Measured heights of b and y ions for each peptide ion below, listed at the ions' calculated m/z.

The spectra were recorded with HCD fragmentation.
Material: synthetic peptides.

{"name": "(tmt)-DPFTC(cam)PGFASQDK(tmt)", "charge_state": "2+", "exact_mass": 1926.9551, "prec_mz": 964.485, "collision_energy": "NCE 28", "Mz": [345.197,376.276,442.250,491.303,539.790,589.318,619.361,619.805,690.366,706.393,777.430,792.390,850.397,924.499,981.520,1004.471,1078.573,1151.539,1222.576,1238.604,1339.651,1552.694,1583.773], "i": [100,67,3,8,6,13,7,6,19,14,15,30,38,6,5,3,47,5,5,11,6,10,16], "assignment": ["b1","y1","b2","y2","y8^2+","b3","y3","y9^2+","b4","y4","y5","y12^2+","b5","y6","y7","b7","y8","b8","b9","y9","y10","b12","y12"]}

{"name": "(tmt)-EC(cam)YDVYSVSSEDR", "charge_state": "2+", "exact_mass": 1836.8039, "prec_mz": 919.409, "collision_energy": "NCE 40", "Mz": [175.119,290.146,359.213,419.188,506.221,519.243,593.253,682.307,692.321,779.353,797.334,896.402,942.416,1041.485,1059.465,1146.497,1156.512,1319.575], "i": [72,20,28,4,4,16,6,7,6,9,100,31,8,23,11,8,4,3], "assignment": ["y1","y2","b1","y3","y4","b2","y5","b3","y6","y7","b4","b5","y8","y9","b6","b7","y10","y11"]}

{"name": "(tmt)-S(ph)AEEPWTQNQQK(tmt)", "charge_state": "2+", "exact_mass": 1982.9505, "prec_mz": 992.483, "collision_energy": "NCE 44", "Mz": [376.276,397.169,504.334,597.248,632.393,726.291,746.436,874.494,975.542,1387.717], "i": [100,24,37,26,24,10,22,11,8,8], "assignment": ["y1","b1","y2","b3","y3","b4","y4","y5","y6","y9"]}

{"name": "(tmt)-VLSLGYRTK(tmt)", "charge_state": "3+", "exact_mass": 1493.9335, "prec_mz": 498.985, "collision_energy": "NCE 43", "Mz": [317.216,329.239,376.276,398.748,427.258,442.323,477.323,483.800,509.816,527.316,529.355,560.340,583.858,642.439,699.460,853.509,862.524,966.593,1053.625,1166.709], "i": [6,72,69,4,6,54,85,8,11,14,100,2,32,19,48,7,7,3,7,10], "assignment": ["y3^2+","b1","y1","y4^2+","y5^2+","b2","y2","y6^2+","b7^2+","y7^2+","b3","b8^2+","y8^2+","b4","b5","y5","b6","y6","y7","y8"]}

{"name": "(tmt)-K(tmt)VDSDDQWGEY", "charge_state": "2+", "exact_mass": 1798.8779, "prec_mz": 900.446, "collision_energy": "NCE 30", "Mz": [182.081,368.145,502.295,554.225,559.808,587.428,623.838,682.283,686.497,716.877,745.388,801.523,809.909,1003.582,1118.609,1246.668,1432.747], "i": [10,1,26,5,100,8,80,1,3,27,38,13,52,7,15,12,1], "assignment": ["y1","y3","b5^2+","y4","b6^2+","b1","b7^2+","y5","b2","b8^2+","b9^2+","b3","b10^2+","b5","b6","b7","b8"]}